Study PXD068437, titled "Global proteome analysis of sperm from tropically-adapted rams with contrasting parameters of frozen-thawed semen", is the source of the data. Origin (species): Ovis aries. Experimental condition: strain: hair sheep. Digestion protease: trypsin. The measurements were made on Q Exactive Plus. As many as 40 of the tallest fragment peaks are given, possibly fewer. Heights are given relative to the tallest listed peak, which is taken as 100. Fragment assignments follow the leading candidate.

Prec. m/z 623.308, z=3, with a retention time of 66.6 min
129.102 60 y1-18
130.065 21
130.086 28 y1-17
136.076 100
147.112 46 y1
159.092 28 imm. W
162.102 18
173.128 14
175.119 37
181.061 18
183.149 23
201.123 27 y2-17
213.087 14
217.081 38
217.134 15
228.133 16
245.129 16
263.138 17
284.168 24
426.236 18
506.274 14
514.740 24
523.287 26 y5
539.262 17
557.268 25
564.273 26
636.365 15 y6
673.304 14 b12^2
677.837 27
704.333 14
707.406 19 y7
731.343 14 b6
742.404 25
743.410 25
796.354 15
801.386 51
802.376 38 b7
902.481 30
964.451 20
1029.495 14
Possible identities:
1. KGETEWATEEALASFAK 0.90
Modified residues: none | Calculated monoisotopic mass: 1866.9000 Da | Share of listed intensity explained: 30% | Cleavages seen: 6 of 16 | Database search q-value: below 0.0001 | Species: Ovis aries